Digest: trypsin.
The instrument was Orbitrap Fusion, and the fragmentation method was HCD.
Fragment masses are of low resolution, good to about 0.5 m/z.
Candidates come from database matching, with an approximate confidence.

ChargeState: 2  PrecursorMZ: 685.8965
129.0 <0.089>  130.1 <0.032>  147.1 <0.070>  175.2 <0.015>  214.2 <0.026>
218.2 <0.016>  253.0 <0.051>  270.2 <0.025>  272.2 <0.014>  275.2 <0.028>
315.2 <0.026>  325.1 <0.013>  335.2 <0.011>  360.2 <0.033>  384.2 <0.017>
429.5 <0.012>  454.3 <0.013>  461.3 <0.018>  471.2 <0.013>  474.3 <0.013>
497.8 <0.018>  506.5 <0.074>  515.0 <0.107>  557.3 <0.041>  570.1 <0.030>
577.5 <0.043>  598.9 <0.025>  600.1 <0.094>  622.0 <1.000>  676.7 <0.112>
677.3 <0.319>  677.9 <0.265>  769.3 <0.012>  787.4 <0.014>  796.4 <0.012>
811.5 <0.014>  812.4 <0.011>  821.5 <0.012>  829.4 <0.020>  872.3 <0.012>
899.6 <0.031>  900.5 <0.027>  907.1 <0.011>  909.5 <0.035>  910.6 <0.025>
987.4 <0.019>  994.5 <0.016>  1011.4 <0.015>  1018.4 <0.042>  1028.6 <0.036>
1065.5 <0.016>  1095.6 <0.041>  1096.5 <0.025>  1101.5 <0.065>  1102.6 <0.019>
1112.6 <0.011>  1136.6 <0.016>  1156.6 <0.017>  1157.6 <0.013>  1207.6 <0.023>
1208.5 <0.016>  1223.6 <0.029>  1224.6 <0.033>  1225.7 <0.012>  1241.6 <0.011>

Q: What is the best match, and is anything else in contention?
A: LRNSIARAEAAAK, high, 99%

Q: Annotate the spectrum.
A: {"y1-H2O": 129.0, "y1": 147.1, "y2": 218.2, "b2-NH3": 253.0, "b2": 270.2, "y4": 360.2, "precursor-H2O^2": 677.3, "b7": 811.5, "y11": 1101.5, "y11 M+1": 1102.6, "b12-NH3": 1207.6, "b12-NH3 M+1": 1208.5, "b12": 1224.6, "b12 M+1": 1225.7}